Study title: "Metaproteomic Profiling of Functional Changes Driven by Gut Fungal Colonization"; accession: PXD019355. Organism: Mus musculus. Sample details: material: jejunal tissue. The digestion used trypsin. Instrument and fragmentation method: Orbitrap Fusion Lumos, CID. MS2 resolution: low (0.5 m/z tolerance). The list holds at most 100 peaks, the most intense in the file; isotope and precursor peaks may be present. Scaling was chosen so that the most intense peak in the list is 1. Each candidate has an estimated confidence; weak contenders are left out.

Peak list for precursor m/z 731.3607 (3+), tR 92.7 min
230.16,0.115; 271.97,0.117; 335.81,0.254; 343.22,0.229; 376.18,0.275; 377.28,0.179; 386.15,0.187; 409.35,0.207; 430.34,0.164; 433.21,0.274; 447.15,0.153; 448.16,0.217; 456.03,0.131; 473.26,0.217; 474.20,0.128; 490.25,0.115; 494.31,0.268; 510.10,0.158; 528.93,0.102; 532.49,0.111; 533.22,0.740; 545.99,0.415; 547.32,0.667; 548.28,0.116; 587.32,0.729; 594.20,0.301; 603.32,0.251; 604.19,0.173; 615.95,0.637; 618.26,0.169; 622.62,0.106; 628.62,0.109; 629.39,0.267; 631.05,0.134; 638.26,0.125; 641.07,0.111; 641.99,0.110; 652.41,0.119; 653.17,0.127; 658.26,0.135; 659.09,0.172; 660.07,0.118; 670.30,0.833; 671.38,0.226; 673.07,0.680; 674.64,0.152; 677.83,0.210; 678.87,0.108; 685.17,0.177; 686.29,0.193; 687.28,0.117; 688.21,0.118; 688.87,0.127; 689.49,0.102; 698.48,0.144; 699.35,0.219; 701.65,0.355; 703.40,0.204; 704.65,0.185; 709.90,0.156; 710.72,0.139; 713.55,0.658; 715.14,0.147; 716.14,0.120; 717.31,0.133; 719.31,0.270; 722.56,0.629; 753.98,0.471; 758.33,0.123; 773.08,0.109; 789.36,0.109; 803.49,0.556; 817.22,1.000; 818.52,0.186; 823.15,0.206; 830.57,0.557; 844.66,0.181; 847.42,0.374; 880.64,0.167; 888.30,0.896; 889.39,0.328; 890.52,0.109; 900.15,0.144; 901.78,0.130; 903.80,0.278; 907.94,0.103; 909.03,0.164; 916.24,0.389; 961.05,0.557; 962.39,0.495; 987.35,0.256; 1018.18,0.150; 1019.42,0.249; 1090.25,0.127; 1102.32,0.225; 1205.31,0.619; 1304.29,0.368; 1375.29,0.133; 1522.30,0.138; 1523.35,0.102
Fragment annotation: y2 +PR (271.97), y3 +N (386.15), y4 +F (533.22), y5 +H (670.30), y5++ (335.81), y6 +F (817.22), y6++ (409.35), y7 +A (888.30), y8 +V (987.35), y8++ (494.31), y9 +D (1102.32), y10++ +A (587.32), y11++ +G (615.95), y12++ +D (673.07), y15++ +GQD (823.15), b2 +[TMT6plex]-FA (448.16), b3 +V (547.32), b6 +GQD (847.42), b7 +D (962.39), b8 +G (1019.42), b9 +A (1090.25), b9++ (545.99), b10 +D (1205.31), b10++ (603.32), b12++ +VA (688.21), b14++ +FH (830.57), b15++ +F (903.80), b16++ +N (961.05), b10-H2O++ (594.20), y5-NH3 or b11++ (653.17), b3 isotope (548.28), y5 isotope (671.38), y7 isotope (889.39)
Best match: [TMT6plex]-FAVGQDDGADVAFHFNPR [almost certain]
Modifications: a TMT 6/10/11-plex tag on the N-terminus
Chemical formula: C96[13C]4H143N26[15N]O29
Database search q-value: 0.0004
Peptide ends: one end was not made by the enzyme
Order taken from the database: F1-A2, G4-D6, P17-R18